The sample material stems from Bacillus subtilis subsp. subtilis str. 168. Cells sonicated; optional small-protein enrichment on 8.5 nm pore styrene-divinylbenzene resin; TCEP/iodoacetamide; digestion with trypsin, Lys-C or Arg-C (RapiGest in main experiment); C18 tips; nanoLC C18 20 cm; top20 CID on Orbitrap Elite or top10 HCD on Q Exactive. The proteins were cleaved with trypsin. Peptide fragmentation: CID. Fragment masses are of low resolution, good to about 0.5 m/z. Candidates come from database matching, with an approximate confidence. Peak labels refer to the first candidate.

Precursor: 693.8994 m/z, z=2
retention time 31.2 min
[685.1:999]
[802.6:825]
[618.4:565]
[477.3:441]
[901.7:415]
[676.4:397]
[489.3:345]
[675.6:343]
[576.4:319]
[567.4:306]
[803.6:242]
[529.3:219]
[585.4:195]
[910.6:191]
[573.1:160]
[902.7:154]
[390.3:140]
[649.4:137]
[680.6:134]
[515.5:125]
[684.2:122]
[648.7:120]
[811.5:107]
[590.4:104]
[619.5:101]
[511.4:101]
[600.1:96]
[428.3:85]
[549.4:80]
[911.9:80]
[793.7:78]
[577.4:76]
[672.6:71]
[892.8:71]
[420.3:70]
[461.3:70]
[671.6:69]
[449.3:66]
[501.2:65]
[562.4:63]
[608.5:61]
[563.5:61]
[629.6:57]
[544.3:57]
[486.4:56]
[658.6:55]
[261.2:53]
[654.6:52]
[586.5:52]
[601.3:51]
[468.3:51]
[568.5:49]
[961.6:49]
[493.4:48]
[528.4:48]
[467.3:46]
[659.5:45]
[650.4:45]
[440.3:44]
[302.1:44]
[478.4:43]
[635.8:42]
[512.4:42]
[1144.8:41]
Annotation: 420.3 y4; 468.3 b4-H2O; 477.3 y5; 478.4 y5 isotope; 486.4 b4; 515.5 y10++; 567.4 b5-H2O; 573.1 y11++; 576.4 y6; 577.4 y6 isotope; 585.4 b5; 586.5 b5 isotope; 680.6 b6-H2O; 685.1 p-H2O++; 802.6 y8; 803.6 y8 isotope; 811.5 b7; 901.7 y9; 902.7 y9 isotope; 910.6 b8; 1144.8 y11
Sequence: EIDKVILVGGSTR (confident, 99%)
Modifications: none
Chemical formula: C60H107N17O20
Calculated mass: 1385.7878 Da
Error: -2.6 ppm
Matched intensity: 52%
Protein: Chaperone protein DnaK (dnaK, P17820)
Observed mass: 1385.784 Da